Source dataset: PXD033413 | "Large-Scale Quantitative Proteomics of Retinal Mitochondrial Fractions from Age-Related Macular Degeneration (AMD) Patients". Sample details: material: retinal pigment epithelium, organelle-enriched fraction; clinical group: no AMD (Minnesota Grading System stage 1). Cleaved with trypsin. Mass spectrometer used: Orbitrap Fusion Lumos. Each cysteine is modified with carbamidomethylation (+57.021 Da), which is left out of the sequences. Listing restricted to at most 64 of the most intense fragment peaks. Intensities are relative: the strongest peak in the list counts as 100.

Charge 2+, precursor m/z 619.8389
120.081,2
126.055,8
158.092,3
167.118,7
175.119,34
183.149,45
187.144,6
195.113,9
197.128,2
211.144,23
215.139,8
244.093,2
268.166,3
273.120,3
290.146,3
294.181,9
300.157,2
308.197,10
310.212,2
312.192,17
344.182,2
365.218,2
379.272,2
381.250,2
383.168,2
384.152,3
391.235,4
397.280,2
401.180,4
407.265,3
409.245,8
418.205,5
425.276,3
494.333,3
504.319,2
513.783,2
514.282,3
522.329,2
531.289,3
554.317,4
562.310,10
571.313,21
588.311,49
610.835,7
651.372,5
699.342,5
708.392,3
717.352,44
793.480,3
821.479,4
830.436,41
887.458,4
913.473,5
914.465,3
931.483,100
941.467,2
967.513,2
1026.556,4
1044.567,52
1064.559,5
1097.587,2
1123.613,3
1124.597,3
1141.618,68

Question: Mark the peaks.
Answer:
175.119,y1 +R
290.146,y2 +D
418.205,y3 +Q
531.289,y4 +I
588.311,y5 +G
717.352,y6 +E
830.436,y7 +L
931.483,y8 +T
1044.567,y9 +L
1141.618,y10 +P
571.313,y10++
195.113,b2 +PP
308.197,b3 +L
409.245,b4 +T
522.329,b5 +L
651.372,b6 +E
708.392,b7 +G
821.479,b8 +I
1064.559,b10 +QD
158.092,y1-NH3
273.120,y2-NH3
401.180,y3-NH3
699.342,y6-H2O
913.473,y8-H2O
914.465,y8-NH3
1026.556,y9-H2O
513.783,y9-H2O++
1123.613,y10-H2O
1124.597,y10-NH3
562.310,y10-H2O++
391.235,b4-H2O
504.319,b5-H2O
167.118,a2
381.250,a4
494.333,a5
793.480,a8
610.835,precursor-H2O++
183.149,int(PL-CO)
187.144,int(LT-CO)
197.128,int(LT-H2O)
211.144,int(PL)
215.139,int(LT)
244.093,int(QD)
294.181,int(PLT-H2O)
300.157,int(LEG)
312.192,int(PLT)
344.182,int(TLE)
425.276,int(PLTL)
554.317,int(PLTLE)
514.282,y9-H2O++ isotope

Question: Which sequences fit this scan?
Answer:
1. PPLTLEGIQDR, probability 99%